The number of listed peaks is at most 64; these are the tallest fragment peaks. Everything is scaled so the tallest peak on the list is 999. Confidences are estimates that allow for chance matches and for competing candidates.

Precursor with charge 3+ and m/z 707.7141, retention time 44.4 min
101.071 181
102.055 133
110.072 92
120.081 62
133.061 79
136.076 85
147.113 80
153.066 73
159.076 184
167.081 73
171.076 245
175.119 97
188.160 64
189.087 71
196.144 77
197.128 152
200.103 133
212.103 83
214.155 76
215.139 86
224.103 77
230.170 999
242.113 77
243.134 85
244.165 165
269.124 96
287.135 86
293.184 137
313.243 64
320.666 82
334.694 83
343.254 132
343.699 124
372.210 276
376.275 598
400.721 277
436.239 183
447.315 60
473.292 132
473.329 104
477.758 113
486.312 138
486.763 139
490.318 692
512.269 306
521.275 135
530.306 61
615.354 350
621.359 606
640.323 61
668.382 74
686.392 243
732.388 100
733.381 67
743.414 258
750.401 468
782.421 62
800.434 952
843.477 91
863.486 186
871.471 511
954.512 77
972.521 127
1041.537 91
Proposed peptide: (tmt)-LE(me)EAGGATSAQIEMNK(tmt), probability 90%
Modified residues: a TMT 6/10/11-plex tag on the N-terminus, methylation on E2 and a TMT 6/10/11-plex tag on K16; Molecular formula: C84[13C]8H155N21[15N]2O31S; Theoretical neutral mass: 2120.1189 Da; Precursor error: +0.7 ppm; Bonds covered: 13 of 15; Measured neutral mass: 2120.120 Da
Peak identities:
376.275,y1
490.318,y2
621.359,y3
750.401,y4
863.486,y5
343.254,b1
486.312,b2
615.354,b3
686.392,b4
743.414,b5
800.434,b6
871.471,b7
972.521,b8
473.292,y2-NH3
732.388,y4-H2O
733.381,y4-NH3
668.382,b4-H2O
782.421,b6-H2O
954.512,b8-H2O
1041.537,b9-H2O
843.477,a7
159.076,internal SA
171.076,internal TS-H2O
189.087,internal TS
200.103,internal AQ
215.139,internal IE-CO
243.134,internal IE
269.124,internal SAQ-H2O
287.135,internal SAQ
101.071,Q immonium
102.055,E immonium
230.170,intact tag

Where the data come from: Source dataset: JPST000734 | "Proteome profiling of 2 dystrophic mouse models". The sample was obtained from Mus musculus. Recorded for this sample: strain: C57BL/6 background; material: tibialis anterior muscle; health: mixed: healthy and Duchenne muscular dystrophy models; multiplexed genotypes: wild type, mdx, mdx52 (3 mice each); fraction: IEF fraction 51. The peptides result from digestion with trypsin. The instrument in this experiment was Q Exactive; ions were fragmented by HCD.